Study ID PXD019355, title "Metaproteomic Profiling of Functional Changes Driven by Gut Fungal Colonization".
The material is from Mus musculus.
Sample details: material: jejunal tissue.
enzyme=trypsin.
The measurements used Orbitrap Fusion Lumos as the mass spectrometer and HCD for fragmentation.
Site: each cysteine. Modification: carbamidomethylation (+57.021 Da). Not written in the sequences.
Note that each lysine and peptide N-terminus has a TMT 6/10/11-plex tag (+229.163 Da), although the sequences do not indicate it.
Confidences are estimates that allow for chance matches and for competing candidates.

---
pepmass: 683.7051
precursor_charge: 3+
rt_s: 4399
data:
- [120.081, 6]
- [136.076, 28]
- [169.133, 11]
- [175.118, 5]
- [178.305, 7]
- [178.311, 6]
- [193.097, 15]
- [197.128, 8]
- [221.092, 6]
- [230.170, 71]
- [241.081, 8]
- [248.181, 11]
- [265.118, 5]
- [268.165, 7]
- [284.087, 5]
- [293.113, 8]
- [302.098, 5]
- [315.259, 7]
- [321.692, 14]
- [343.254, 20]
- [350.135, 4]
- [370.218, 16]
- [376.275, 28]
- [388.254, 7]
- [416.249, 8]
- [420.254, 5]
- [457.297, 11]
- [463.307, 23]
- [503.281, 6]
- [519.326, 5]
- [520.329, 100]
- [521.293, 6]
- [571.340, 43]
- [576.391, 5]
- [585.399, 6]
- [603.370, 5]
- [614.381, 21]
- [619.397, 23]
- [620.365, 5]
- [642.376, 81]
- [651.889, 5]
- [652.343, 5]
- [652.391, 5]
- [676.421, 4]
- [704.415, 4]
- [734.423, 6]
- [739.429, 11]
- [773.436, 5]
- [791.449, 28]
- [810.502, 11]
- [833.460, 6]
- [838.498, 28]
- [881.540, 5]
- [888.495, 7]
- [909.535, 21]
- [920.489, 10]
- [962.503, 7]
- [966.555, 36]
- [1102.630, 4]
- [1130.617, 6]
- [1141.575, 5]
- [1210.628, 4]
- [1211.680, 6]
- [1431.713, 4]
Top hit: LNNAPVAGYEGDVGSK
Confidence in the match: very high
Modifications: only the fixed ones; Monoisotopic mass: 2048.0944 Da; Mass error: -0.5 ppm; Intensity explained: 77%; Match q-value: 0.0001; From protein: CMP-N-acetylneuraminate-beta-galactosamide-alpha-2,3-sialyltransferase 4 (St3gal4, Q91Y74); Protein's organism: Mus musculus; Observed mass: 2048.093 Da; Order not fixed by the main ion series: none
Fragment ions:
y1 376.275
y2 463.307
y3 520.329
y4 619.397
y5 734.423
y6 791.449
y7 920.489
b1 343.254
b2 457.297
b3 571.340
b4 642.376
b5 739.429
b6 838.498
b7 909.535
b8 966.555
y6-18 773.436
a1 315.259
a4 614.381
a6 810.502
a7 881.540
int(PV-28) 169.133
int(GY-28) 193.097
int(PV) 197.128
int(GY) 221.092
int(YE-28) 265.118
int(APV) 268.165
int(EGD-18) 284.087
int(YE) 293.113
int(EGD) 302.098
int(GYE) 350.135
imm Y 136.076
whole tag 230.170